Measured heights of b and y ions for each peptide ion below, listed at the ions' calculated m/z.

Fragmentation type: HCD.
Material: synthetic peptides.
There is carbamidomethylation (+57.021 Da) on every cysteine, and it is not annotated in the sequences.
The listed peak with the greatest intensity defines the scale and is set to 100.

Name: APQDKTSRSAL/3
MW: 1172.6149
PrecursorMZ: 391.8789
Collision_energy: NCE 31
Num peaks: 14
132.102 31 y_1
169.097 8 b_2
203.139 6 y_2
381.727 13 y_7(2+)
439.241 10 y_8(2+)
446.272 13 y_4
486.249 27 b_9(2+)
503.270 32 y_9(2+)
533.304 80 y_5
551.796 68 y_10(2+)
634.352 100 y_6
762.447 50 y_7
877.474 82 y_8
1005.532 19 y_9

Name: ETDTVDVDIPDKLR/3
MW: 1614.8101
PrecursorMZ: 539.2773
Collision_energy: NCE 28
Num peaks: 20
175.119 4 y_1
231.098 4 b_2
288.203 1 y_2
314.692 20 y_5(2+)
371.235 19 y_6(2+)
416.298 7 y_3
428.748 10 y_7(2+)
447.172 1 b_4
478.282 20 y_8(2+)
531.325 3 y_4
535.796 100 y_9(2+)
585.330 56 y_10(2+)
628.378 61 y_5
635.854 22 y_11(2+)
693.367 28 y_12(2+)
741.462 8 y_6
743.891 4 y_13(2+)
856.489 16 y_7
955.557 3 y_8
1070.584 6 y_9

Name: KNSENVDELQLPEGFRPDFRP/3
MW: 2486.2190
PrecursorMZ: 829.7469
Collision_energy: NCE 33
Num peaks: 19
116.071 7 y_1
243.145 9 b_2
419.240 100 y_3
496.259 11 y_8(2+)
573.263 5 b_5
609.307 19 y_10(2+)
631.320 6 y_5
665.849 6 y_11(2+)
729.878 7 y_12(2+)
786.420 12 y_13(2+)
787.358 4 b_7
850.941 20 y_14(2+)
908.455 32 y_15(2+)
957.989 12 y_16(2+)
1015.010 17 y_17(2+)
1035.000 13 b_18(2+)
1079.532 12 y_18(2+)
1123.048 25 y_19(2+)
1180.069 30 y_20(2+)

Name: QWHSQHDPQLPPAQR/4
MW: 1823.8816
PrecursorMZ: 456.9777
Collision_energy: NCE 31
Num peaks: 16
175.119 8 y_1
236.137 10 y_4(2+)
270.122 1 b_4(2+)
284.664 45 y_5(2+)
303.178 1 y_2
315.145 1 b_2
374.215 9 y_3
460.194 9 b_7(2+)
471.267 100 y_4
508.720 30 b_8(2+)
568.320 68 y_5
572.750 39 b_9(2+)
629.292 8 b_10(2+)
681.404 1 y_6
804.354 3 b_6
919.381 7 b_7

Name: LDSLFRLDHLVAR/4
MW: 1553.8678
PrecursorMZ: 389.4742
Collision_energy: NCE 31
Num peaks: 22
175.119 44 y_1
229.658 3 y_4(2+)
246.156 21 y_2
298.187 23 y_5(2+)
316.150 2 b_3
345.224 100 y_3
376.221 2 y_9(3+)
412.243 3 y_7(2+)
413.916 12 y_10(3+)
442.926 36 y_11(3+)
458.309 75 y_4
481.269 33 y_12(3+)
490.293 12 y_8(2+)
549.291 4 b_9(2+)
563.828 85 y_9(2+)
595.367 21 y_5
620.370 50 y_10(2+)
663.886 10 y_11(2+)
710.394 4 y_6
732.404 27 b_6
823.478 6 y_7
960.515 3 b_8